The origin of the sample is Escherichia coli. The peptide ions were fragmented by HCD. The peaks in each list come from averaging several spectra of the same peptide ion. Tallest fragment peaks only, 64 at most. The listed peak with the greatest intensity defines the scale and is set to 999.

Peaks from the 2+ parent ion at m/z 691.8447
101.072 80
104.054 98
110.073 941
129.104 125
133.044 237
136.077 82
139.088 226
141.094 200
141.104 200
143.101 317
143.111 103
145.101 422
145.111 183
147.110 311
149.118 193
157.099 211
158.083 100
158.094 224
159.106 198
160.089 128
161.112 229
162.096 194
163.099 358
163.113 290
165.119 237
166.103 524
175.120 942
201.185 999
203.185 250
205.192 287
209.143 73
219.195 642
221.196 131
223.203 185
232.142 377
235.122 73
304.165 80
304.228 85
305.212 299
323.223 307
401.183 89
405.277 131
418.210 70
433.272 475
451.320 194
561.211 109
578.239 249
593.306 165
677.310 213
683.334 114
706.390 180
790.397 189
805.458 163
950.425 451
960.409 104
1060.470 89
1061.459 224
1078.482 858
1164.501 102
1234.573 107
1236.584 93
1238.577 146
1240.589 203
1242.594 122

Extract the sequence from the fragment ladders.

The neutral mass calculated from the precursor m/z 691.8447 and charge 2+ is 1381.675 Da.

The y-ion series, read from the C-terminus, with a start of 19.018 (water plus a proton):
y1 175.120: +156.102 = R
y2 304.165: +129.045 = E
y3 418.210: +114.045 = N
y? 578.239: +160.029 = possibly C + G (order not shown)
y? 677.310: +99.071 = V
y? 790.397: +113.087 = L/I
y? 950.425: +160.028 = possibly C + G (order not shown)
Difference between MH+ and the last y ion: 432.26 = Q with the terminal +304.21

b-ion ladder, read starting at the N-terminus, from a single proton (1.007):
b1 433.272: +432.265 = Q with the terminal +304.21
b? 593.306: +160.034 = possibly C + G (order not shown)
b? 706.390: +113.084 = L/I
b? 805.458: +99.068 = V

Partial sequence: [iTRAQ8plex]-Q[gap 160.034]LV[gap 160.029]NER. L is written for L/I.

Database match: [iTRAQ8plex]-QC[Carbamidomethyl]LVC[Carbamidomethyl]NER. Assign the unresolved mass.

160.034 = C[Carbamidomethyl] (calculated 160.031)
160.029 = C[Carbamidomethyl] (calculated 160.031)
The whole peptide comes to 1381.675 Da, against 1381.675 measured.

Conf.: 99%
Marked peaks:
  101.072 Q immonium
  133.044 C(cam) immonium
  158.094 y1-17
  175.120 y1
  304.165 y2
  305.212 cleaved tag
  401.183 y3-17
  405.277 a1
  418.210 y3
  433.272 b1
  561.211 y4-17
  578.239 y4
  593.306 b2
  677.310 y5
  683.334 precursor-17(2+)
  706.390 b3
  790.397 y6
  805.458 b4
  950.425 y7